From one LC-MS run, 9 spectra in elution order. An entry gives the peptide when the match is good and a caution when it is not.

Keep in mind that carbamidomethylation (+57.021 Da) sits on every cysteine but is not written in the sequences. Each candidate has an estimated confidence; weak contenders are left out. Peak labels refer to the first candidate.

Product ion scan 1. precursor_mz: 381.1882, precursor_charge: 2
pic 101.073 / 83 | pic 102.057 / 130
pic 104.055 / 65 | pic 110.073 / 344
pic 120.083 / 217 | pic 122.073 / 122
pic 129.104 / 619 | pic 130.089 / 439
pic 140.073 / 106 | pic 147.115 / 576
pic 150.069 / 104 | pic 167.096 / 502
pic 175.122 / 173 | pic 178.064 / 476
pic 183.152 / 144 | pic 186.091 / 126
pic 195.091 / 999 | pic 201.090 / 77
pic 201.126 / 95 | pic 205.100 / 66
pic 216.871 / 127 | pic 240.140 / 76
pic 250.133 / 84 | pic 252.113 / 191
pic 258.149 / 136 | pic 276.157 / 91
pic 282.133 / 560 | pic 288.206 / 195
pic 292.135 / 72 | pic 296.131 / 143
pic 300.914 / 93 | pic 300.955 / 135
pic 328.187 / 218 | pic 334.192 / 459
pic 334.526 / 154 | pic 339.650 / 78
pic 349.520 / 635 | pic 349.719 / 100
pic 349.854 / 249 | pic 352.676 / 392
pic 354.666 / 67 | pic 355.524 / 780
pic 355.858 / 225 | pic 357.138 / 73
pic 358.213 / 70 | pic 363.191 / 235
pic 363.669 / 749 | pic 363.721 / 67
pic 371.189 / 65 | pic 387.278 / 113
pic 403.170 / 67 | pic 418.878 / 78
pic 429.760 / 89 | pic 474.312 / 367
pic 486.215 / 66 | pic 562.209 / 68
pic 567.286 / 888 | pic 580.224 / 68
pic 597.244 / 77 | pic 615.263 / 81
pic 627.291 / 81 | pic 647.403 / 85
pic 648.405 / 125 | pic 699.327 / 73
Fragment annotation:
- Imm-E, 102.057
- Imm-H, 110.073
- Imm-F, 120.083
- y(1)-H2O, 129.104
- y(1)-NH3, 130.089
- y(1), 147.115
- a(2), 167.096
- b(2), 195.091
- b(3), 252.113
- y(2)-H2O, 258.149
- y(2), 276.157
- internal GFS, 292.135
- y(6)++, 352.676
- y(3), 363.191
- b(5), 486.215
- y(5), 567.286
- b(6)-H2O, 597.244
- b(6), 615.263
Proposed peptide: GHGFSEK (very strong)

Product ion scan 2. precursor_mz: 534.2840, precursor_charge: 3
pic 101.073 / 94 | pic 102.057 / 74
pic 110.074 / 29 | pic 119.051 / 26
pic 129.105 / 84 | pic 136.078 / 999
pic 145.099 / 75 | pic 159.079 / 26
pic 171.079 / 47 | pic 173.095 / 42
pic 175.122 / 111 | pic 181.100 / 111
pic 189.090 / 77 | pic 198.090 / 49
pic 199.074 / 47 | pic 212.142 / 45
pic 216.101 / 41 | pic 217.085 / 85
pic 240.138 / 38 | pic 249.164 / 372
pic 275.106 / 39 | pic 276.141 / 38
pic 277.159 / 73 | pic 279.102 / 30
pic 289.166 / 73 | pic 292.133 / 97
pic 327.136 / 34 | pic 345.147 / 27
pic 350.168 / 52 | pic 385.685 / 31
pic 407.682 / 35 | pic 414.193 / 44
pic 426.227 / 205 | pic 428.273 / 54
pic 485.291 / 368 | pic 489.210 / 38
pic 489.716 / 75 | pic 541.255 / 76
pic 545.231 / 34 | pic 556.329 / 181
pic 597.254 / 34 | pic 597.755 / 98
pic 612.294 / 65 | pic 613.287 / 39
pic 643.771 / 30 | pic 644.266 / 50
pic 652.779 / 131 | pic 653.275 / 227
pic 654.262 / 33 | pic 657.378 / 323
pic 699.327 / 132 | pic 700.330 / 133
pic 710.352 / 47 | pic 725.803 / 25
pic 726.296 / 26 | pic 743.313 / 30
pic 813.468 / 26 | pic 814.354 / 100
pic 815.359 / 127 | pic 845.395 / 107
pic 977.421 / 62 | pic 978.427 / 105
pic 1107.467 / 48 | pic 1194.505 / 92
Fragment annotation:
- Imm-E, 102.057
- y(1), 175.122
- b(2)-CH4SO, 212.142
- b(2), 276.141
- b(8)-H2O++, 385.685
- b(9)-H2O++, 414.193
- b(4)-H2O, 426.227
- y(5), 485.291
- y(6), 556.329
- y(7), 657.378
- y(9), 813.468
- b(9), 845.395
Proposed peptide: M[+15.9949]KPAAEGSGVTAGGPVR (strong)

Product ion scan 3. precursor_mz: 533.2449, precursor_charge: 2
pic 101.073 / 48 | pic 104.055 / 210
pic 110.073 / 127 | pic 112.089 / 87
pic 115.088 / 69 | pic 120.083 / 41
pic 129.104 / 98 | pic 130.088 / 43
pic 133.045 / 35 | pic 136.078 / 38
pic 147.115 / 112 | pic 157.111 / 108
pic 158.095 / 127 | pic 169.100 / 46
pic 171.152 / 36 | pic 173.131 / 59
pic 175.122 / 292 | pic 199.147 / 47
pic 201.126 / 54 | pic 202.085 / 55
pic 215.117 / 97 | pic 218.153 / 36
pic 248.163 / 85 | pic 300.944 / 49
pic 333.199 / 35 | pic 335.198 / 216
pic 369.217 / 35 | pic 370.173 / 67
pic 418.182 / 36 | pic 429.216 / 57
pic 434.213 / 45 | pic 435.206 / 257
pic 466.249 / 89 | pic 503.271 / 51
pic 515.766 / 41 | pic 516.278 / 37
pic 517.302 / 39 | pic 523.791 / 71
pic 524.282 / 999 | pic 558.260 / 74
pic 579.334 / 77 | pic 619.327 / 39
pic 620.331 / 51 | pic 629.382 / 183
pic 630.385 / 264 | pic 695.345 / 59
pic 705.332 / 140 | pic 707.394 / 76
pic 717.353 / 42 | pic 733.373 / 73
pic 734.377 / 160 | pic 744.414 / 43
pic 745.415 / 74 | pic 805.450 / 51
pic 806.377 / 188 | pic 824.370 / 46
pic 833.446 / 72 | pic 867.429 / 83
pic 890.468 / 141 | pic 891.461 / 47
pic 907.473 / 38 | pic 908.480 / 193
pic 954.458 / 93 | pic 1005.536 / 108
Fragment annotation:
- a(2), 101.073
- Imm-M, 104.055
- Imm-F, 120.083
- y(1)-H2O, 129.104
- y(1)-NH3, 130.088
- y(1), 147.115
- y(4), 429.216
- y(5), 558.260
- y(6), 705.332
- y(7), 806.377
Proposed peptide: AGMTFEQD[-18.0106]GK (very weak)

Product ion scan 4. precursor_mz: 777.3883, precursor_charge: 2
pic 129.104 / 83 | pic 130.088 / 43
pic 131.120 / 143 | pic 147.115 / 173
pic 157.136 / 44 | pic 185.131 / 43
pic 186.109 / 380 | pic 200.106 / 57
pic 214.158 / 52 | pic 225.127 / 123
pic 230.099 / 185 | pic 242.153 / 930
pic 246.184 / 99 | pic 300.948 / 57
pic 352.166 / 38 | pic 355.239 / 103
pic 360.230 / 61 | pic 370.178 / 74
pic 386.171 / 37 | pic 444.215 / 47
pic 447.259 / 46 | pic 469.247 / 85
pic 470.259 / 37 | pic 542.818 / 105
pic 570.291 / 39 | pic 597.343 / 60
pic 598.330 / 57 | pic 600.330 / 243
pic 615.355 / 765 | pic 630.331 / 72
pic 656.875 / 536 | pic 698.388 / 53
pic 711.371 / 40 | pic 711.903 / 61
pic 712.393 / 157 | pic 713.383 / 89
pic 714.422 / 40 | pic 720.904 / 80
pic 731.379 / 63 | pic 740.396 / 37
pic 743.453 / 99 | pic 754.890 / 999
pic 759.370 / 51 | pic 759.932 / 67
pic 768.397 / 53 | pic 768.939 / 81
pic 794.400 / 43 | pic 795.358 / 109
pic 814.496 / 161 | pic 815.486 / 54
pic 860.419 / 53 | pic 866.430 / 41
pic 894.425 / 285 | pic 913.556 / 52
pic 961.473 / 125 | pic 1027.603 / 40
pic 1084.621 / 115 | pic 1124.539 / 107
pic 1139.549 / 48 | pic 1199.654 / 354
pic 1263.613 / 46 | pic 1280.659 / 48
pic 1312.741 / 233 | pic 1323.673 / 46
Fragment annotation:
- a(2), 157.136
- b(2), 185.131
- y(6), 630.331
- y(7), 731.379
- y(8), 860.419
- y(9), 961.473
- y(10), 1124.539
Proposed peptide: ALSSAYTETPEAASR (moderate)

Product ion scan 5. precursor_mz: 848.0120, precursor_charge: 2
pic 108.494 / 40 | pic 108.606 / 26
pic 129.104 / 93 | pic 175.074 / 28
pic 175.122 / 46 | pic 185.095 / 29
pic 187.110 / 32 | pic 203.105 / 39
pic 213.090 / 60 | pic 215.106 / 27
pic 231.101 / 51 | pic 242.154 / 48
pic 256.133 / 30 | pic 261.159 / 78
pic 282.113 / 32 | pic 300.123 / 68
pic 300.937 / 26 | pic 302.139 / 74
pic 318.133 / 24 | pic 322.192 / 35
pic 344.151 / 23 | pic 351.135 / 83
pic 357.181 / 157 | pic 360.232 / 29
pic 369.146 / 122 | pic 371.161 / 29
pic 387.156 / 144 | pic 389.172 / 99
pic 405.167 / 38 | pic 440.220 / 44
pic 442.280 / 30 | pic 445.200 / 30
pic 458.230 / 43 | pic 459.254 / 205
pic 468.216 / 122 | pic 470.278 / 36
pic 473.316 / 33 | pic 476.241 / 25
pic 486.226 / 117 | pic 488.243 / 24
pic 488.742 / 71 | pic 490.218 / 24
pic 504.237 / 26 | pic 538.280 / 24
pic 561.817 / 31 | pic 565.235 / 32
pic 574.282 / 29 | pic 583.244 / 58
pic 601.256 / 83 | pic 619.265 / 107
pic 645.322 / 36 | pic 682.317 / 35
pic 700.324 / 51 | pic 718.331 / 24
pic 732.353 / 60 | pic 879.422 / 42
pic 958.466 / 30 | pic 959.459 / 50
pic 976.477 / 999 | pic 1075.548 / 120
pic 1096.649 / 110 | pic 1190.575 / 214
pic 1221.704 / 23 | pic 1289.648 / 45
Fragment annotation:
- y(1)-H2O, 129.104
- b(2), 242.154
- y(2), 261.159
- b(3), 357.181
- y(3), 360.232
- y(4), 473.316
- b(10)++, 561.817
- y(10), 1096.649
- b(11), 1221.704
Proposed peptide: LQDLKPNAEIVLVNK at M+1 (moderate)

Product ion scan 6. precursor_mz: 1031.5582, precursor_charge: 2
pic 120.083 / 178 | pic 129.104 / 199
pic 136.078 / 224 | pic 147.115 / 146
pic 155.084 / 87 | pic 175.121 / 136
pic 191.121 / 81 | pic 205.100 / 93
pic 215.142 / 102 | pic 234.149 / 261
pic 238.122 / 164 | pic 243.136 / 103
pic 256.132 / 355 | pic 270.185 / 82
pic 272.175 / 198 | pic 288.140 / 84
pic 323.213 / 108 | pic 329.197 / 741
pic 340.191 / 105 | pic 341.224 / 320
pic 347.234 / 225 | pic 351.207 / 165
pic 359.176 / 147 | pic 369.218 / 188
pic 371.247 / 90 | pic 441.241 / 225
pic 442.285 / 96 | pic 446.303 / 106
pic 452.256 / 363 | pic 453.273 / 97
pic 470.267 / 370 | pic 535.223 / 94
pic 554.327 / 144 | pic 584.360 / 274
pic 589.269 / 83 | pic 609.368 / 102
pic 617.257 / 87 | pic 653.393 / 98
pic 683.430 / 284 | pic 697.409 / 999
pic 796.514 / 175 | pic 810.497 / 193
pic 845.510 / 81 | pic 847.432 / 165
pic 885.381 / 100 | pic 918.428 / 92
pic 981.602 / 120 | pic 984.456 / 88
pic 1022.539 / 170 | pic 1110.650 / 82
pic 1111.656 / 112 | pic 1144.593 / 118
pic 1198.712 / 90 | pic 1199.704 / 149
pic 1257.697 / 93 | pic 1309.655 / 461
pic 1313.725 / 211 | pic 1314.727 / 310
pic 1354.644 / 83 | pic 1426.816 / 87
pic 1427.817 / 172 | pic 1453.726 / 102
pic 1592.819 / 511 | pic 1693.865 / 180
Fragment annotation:
- Imm-F, 120.083
- y(1), 175.121
- internal PAS-H2O, 238.122
- internal PAS, 256.132
- y(3), 329.197
- internal LPAS, 369.218
- y(4), 442.285
- b(6)-NH3, 617.257
- y(7), 697.409
- y(8), 810.497
- y(11), 1111.656
- y(12), 1198.712
- y(13), 1313.725
- y(13) isotope, 1314.727
- y(14), 1426.816
- y(14) isotope, 1427.817
Proposed peptide: VSADNFIDSSTLLPASIPGR at M+2 (strong)

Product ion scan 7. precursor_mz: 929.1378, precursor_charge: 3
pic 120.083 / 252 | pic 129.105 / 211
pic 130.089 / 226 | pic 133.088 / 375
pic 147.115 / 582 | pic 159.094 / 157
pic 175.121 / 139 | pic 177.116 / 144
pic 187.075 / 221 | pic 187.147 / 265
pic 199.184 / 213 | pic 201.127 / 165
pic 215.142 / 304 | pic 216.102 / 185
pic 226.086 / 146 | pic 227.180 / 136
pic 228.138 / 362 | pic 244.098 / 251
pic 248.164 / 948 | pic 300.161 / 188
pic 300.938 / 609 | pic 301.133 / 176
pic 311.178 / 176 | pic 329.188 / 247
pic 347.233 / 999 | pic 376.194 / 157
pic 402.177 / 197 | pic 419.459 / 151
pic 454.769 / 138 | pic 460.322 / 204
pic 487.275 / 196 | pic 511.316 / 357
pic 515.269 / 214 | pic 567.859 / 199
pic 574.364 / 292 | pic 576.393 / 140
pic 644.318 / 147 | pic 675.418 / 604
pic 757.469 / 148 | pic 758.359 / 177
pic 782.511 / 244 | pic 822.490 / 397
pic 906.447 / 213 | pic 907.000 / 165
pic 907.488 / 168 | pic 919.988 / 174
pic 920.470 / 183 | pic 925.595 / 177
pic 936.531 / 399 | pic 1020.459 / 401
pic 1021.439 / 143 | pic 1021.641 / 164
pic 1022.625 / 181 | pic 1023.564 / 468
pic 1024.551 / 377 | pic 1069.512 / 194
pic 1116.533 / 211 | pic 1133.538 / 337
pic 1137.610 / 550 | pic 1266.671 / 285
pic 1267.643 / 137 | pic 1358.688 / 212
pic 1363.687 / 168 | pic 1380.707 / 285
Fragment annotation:
- Imm-F, 120.083
- y(1)-H2O, 129.105
- y(1)-NH3, 130.089
- y(1), 147.115
- Imm-W, 159.094
- a(2), 187.147
- internal LL-CO, 199.184
- internal LS, 201.127
- b(2), 215.142
- internal TN, 216.102
- internal EN-H2O, 226.086
- internal LL, 227.180
- internal NI, 228.138
- internal EN, 244.098
- y(2), 248.164
- internal NW, 301.133
- b(3)-H2O, 311.178
- b(3), 329.188
- y(3), 347.233
- internal FDL, 376.194
- y(4), 460.322
- a(4), 487.275
- b(4), 515.269
- y(5), 574.364
- b(5), 644.318
- y(6), 675.418
- b(6), 758.359
- y(7), 822.490
- y(8), 936.531
- b(8), 1020.459
- y(9), 1023.564
- b(9), 1133.538
- y(10), 1137.610
- y(12), 1380.707
Proposed peptide: LTNWENFDLLSANENSNFTNIVTK at M+1 (very strong)

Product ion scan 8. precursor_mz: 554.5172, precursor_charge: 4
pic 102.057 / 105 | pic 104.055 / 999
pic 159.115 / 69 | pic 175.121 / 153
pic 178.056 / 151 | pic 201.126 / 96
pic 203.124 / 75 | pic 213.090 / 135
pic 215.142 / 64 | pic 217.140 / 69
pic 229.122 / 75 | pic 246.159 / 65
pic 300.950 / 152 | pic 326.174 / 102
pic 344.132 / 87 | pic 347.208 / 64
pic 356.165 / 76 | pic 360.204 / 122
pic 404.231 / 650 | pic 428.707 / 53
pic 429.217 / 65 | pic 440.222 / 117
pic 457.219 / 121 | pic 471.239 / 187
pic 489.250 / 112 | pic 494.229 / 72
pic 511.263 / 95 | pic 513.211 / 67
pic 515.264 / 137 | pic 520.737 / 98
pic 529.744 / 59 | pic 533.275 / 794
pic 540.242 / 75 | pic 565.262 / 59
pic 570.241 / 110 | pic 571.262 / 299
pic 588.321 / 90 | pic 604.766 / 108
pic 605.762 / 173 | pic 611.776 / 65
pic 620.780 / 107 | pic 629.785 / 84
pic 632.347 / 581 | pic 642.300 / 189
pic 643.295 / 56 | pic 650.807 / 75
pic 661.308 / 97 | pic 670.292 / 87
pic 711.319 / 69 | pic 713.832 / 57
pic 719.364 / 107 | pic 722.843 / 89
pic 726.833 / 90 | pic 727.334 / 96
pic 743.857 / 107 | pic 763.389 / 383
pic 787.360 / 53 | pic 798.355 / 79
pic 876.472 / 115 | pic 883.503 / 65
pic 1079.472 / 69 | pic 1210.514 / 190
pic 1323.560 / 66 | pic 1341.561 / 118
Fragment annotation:
- Imm-E, 102.057
- Imm-M, 104.055
- y(1), 175.121
- internal DL-CO, 201.126
- internal PD, 213.090
- internal DL, 229.122
- y(2), 246.159
- internal PDL, 326.174
- b(3), 344.132
- y(3), 347.208
- y(4), 404.231
- internal PDLN, 440.222
- b(4), 457.219
- y(5)-H2O, 515.264
- y(5), 533.275
- b(5), 571.262
- y(6), 632.347
- b(6), 642.300
- y(12)++, 650.807
- b(7)-H2O, 711.319
- y(14)++, 743.857
- y(7), 763.389
- b(8)-H2O, 798.355
- y(8), 876.472
Proposed peptide: MPDLNASSVEAAMLMVEGTAR, carrying a sodium ion in place of a proton (+21.982 Da) at an undetermined site (strong)

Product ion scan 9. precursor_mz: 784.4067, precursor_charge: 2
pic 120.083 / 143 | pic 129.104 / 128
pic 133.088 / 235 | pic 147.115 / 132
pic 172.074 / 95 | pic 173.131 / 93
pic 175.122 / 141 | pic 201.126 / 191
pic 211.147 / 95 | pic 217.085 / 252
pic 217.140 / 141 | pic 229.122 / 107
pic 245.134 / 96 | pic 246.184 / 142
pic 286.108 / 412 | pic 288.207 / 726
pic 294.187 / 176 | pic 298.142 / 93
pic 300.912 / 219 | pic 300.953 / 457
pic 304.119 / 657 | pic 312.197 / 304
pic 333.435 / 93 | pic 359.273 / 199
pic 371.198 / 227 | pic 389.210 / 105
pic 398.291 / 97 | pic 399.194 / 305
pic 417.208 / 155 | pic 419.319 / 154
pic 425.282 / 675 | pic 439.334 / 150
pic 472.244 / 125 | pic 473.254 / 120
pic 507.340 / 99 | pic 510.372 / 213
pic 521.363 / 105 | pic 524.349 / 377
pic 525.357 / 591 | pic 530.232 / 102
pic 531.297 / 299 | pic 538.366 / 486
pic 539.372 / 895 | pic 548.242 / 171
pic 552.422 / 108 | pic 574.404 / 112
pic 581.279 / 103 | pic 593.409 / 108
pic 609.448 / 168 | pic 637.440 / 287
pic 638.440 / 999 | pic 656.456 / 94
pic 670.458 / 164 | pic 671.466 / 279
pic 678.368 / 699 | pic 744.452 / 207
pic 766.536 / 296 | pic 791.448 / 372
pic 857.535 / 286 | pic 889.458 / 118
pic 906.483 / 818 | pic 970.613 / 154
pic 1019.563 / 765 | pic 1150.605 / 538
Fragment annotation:
- Imm-F, 120.083
- y(1), 175.122
- b(2), 217.085
- b(3)-H2O, 286.108
- y(2), 288.207
- b(3), 304.119
- a(4), 389.210
- b(4)-H2O, 399.194
- b(4), 417.208
- b(5)-H2O, 530.232
- y(5), 531.297
- b(5), 548.242
- y(6), 678.368
- y(7), 791.448
- y(8)-NH3, 889.458
- y(8), 906.483
- y(9), 1019.563
- y(10), 1150.605
Proposed peptide: TDSLMLDIFGADLR at M+1 (very strong)

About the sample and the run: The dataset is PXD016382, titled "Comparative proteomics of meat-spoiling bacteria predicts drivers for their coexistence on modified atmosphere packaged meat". Conditions of this sample: material: bacterial cells; medium: meat simulation medium; time: exponential growth phase. Proteins were subjected to digestion with trypsin. Instrument = Q Exactive HF-X; fragmentation = HCD.